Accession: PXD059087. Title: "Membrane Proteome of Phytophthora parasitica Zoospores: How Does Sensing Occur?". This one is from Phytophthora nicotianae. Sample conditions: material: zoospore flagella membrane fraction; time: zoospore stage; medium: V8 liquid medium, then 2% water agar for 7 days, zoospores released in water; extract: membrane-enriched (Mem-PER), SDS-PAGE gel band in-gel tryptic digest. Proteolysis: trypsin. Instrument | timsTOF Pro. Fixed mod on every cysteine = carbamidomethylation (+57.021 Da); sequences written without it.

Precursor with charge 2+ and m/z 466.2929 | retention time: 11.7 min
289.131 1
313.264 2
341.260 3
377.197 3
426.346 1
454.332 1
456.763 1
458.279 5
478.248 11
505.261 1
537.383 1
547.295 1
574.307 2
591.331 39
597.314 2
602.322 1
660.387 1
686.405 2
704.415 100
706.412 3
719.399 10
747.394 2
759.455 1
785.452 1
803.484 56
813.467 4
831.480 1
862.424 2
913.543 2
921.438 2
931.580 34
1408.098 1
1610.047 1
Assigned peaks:
377.197 → y3 +AMR
478.248 → y4 +T
591.331 → y5 +L
704.415 → y6 +I
803.484 → y7 +V
341.260 → b3 +KVI
454.332 → b4 +L
289.131 → y2-17
574.307 → y5-17
686.405 → y6-18
537.383 → b5-18
313.264 → a3
426.346 → a4
931.580 → prec
Best match: KVILTAMR, probability 0.99
Modified residues: none; Calculated monoisotopic mass: 930.5685 Da; Precursor mass error: +3.0 ppm; Intensity explained: 86%